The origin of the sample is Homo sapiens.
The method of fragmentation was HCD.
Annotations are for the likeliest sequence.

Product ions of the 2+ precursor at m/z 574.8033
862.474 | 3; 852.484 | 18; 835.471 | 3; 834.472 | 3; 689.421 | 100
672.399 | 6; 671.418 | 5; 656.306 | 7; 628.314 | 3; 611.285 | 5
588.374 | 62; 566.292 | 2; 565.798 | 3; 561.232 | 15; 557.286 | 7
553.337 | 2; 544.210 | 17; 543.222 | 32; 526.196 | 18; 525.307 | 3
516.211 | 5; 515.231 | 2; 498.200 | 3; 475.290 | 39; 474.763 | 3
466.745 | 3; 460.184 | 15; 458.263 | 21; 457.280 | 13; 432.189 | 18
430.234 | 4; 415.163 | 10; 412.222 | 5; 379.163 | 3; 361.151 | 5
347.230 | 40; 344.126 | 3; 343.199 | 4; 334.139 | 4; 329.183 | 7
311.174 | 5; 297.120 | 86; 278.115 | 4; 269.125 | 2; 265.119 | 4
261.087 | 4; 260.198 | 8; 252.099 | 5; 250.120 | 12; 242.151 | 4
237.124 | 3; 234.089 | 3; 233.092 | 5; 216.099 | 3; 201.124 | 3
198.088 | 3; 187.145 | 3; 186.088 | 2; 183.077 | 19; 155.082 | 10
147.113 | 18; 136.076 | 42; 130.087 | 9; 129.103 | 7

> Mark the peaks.
129.10 (y1-H2O); 130.09 (y1-NH3); 136.08 (imm(Y)); 147.11 (y1); 155.08 (a2); 183.08 (b2); 186.09 (internal AN); 198.09 (internal QS-H2O); 201.12 (internal SL); 216.10 (internal QS); 237.12 (internal YT-CO); 242.15 (internal IQ); 250.12 (internal NY-CO); 260.20 (y2); 265.12 (internal YT); 269.13 (a3); 278.12 (internal NY); 297.12 (b3); 311.17 (internal IQS-H2O); 329.18 (internal IQS); 343.20 (internal TIQ); 347.23 (y3); 361.15 (internal NYT-H2O); 379.16 (internal NYT); 430.23 (internal TIQS); 432.19 (a4); 457.28 (y4-H2O); 458.26 (y4-NH3); 460.18 (b4); 474.76 (y8-H2O 2+); 475.29 (y4); 543.22 (b5-H2O); 544.21 (b5-NH3); 561.23 (b5); 565.80 (p-H2O 2+); 566.29 (p-NH3 2+); 588.37 (y5); 656.31 (b6-H2O); 672.40 (y6-NH3); 689.42 (y6); 834.47 (y7-H2O); 852.48 (y7)

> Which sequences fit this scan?
1. (pyro)-QANYTIQSLK (confident, 99%)

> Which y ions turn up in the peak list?
y1, y2, y3, y4, y5, y6 and y7.

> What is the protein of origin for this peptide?
Charged multivesicular body protein 5 (CHMP5, Q9NZZ3), residues 91 to 100.